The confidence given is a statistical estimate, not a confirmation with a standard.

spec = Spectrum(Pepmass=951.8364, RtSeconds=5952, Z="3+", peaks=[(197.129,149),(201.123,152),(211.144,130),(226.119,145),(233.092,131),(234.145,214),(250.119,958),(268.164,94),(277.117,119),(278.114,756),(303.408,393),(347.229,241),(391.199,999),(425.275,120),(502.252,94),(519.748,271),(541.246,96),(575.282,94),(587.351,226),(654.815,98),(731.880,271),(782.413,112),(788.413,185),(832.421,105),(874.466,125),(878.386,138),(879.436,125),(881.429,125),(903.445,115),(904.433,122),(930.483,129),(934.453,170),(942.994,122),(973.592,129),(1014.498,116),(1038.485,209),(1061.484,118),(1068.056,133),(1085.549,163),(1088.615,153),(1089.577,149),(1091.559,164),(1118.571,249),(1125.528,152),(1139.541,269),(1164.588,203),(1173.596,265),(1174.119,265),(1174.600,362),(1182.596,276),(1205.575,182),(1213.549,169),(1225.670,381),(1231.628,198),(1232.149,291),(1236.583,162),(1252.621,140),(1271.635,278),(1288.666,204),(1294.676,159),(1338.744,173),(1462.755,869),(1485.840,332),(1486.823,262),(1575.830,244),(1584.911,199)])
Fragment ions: 234.15 is y2 | 347.23 is y3 | 973.59 is y9 | 1088.62 is y10 | 1225.67 is y11 | 1338.74 is y12 | 1485.84 is y13 | 1584.91 is y14 | 1068.06 is y18^2 | 1118.57 is y19^2 | 1182.60 is y20^2 | 1232.15 is y21^2 | 1288.67 is y22^2 | 278.11 is b2 | 391.20 is b3 | 930.48 is y16-NH3^2 | 1173.60 is y20-H2O^2 | 250.12 is a2 | 201.12 is int(LS)
Suggested sequence: NYLVQTEEQ[+0.9840]YVFIHDTLVEAILSK - 0.75; else NYLVQTEEQYVFIHDTLVEAILSK at M+1 - 0.05
The extra dalton could be deamidation or an isotope peak.

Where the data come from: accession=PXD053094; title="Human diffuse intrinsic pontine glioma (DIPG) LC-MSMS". The sample was prepared from Homo sapiens. Sample details: material: anti-Flag immunoprecipitate from whole-cell lysate; extract: Flag affinity pull-down, SDS-PAGE gel bands. Proteins were cut into peptides with trypsin. Acquisition details: instrument Q Exactive HF, fragmentation HCD.